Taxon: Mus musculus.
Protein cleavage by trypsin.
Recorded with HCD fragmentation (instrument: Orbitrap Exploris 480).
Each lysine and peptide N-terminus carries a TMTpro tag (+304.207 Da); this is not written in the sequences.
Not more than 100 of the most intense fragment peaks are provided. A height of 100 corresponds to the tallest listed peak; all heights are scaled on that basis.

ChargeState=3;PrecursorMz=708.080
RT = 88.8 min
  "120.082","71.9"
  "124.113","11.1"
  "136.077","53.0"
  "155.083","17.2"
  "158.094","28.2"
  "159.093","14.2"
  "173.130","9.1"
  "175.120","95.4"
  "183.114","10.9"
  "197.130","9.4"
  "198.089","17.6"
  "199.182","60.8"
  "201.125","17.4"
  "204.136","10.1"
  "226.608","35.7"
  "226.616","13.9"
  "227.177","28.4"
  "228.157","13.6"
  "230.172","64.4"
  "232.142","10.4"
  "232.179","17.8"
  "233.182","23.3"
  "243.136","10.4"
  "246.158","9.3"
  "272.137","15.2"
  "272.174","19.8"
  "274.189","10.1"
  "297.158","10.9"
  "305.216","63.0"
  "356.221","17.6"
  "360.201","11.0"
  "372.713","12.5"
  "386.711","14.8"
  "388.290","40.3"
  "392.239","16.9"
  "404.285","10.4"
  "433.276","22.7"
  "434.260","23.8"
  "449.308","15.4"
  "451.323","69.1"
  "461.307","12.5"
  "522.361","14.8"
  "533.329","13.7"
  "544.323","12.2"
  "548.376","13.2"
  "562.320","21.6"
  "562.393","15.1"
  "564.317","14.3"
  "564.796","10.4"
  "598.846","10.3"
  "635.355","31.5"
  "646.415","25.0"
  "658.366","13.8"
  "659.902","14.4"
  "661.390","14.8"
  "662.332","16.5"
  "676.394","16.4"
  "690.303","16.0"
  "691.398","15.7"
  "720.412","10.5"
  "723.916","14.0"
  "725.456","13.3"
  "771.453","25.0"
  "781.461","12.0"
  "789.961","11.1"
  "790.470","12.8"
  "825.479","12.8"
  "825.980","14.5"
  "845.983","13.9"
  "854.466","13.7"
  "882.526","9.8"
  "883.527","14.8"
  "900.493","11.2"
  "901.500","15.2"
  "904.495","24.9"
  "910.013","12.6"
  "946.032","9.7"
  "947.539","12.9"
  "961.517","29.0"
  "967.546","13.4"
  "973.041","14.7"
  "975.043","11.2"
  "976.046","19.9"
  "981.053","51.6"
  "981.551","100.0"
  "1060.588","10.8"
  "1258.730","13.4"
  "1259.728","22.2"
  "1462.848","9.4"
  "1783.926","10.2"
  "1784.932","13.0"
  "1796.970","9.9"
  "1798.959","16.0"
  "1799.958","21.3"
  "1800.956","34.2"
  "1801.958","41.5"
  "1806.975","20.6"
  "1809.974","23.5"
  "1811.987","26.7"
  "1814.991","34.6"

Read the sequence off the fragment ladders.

A precursor at m/z 708.080 with charge 3+ means a neutral mass of 2121.218 Da.

y ladder, starting at 19.018 for water plus a proton, read from the C-terminus:
y1 175.120: +156.102 = R
y2 232.142: +57.022 = G
y3 360.201: +128.059 = Q
y5 544.323: +184.122 = possibly A + L/I
y6 658.366: +114.043 = N
y7 771.453: +113.087 = L/I
y8 900.493: +129.040 = E
Difference between MH+ and the last y ion: 1221.73 = a gap, not read here

b series, N-terminal residue first, counted from a proton (1.007):
b1 433.276: +432.269 = Q with the terminal +304.21
b2 562.320: +129.044 = E
b3 661.390: +99.070 = V

Joining the ladders at b 661.390 and y 900.493: 561.35 = possibly E + K(+304.21)

Reading, N- to C-terminus: QEV[gap 561.35]ELN[gap 184.122]QGR (unresolved stretches are given as masses). Any L could be I.

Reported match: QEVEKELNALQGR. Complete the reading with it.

The gap of 561.35 is EK[+304.2071], calculated 561.345.
The gap of 184.122 is AL, calculated 184.121.
Calculated mass 2121.204 Da; observed 2121.218 Da.

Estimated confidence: 99%
Interpreted peaks: y1-NH3 158.094, y1 175.120, y2 232.142, cleaved tag 305.216, y3 360.201, b1 433.276, y5 544.323, b2 562.320, y6 658.366, b3 661.390, b6^2 676.394, y7 771.453, b8^2 789.961, b9^2 825.479, b9^2+i 825.980, y8 900.493